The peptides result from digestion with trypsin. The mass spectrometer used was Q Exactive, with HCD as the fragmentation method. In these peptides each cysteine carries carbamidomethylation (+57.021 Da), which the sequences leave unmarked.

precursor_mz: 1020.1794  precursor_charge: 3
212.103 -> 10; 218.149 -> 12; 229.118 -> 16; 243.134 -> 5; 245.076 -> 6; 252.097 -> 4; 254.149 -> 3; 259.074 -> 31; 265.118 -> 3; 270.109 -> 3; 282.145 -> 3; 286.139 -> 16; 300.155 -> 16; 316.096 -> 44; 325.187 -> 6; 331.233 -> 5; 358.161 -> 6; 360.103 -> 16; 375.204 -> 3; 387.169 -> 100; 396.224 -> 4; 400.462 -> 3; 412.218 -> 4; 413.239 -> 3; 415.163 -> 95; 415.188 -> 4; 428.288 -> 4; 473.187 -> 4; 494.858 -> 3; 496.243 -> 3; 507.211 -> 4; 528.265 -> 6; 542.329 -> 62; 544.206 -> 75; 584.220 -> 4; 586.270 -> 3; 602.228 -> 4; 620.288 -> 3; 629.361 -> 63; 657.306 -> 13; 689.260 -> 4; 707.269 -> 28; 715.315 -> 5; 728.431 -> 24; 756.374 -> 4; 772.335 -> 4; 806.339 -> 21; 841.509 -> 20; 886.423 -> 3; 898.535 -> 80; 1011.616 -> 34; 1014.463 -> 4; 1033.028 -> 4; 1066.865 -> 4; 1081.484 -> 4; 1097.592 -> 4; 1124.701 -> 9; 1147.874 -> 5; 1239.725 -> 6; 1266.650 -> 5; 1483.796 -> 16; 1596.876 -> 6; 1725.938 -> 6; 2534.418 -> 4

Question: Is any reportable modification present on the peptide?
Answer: Yes, it has cyclisation to pyroglutamate on the N-terminus and oxidation on M2.

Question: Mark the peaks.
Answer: internal PN 212.10 | y2+ 218.15 | internal VE 229.12 | internal IE 243.13 | internal DE 245.08 | b3-CH4SO+ 252.10 | b2+ 259.07 | internal IEG-H2O 282.15 | internal GVE 286.14 | internal IEG 300.16 | b3+ 316.10 | internal PNL 325.19 | y3+ 331.23 | internal DIE 358.16 | internal DED 360.10 | a4+ 387.17 | internal PNLA 396.22 | internal SPNL 412.22 | internal IEGI 413.24 | b4+ 415.16 | internal IDED 473.19 | internal EYVD 507.21 | y5+ 542.33 | b5+ 544.21 | y6+ 629.36 | b6-H2O+ 689.26 | b6+ 707.27 | y7+ 728.43 | b7+ 806.34 | y8+ 841.51 | y9+ 898.54 | y10+ 1011.62 | y11+ 1124.70 | y12+ 1239.73 | y14+ 1483.80 | y15+ 1596.88 | y16+ 1725.94

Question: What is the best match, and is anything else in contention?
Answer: (pyro)-QM(ox)GVEYVDIEGIEIDEDIIGLVSPNLAK (confidence 0.99)

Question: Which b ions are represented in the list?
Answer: b2, b3, b4, b5, b6 and b7.

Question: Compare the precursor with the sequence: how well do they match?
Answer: +2.0 ppm, based on a calculated m/z of 1020.1774.

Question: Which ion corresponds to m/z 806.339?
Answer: At m/z 806.339 the ion is b7+, which denotes the first 7 residues (QMGVEYV), charge 1+.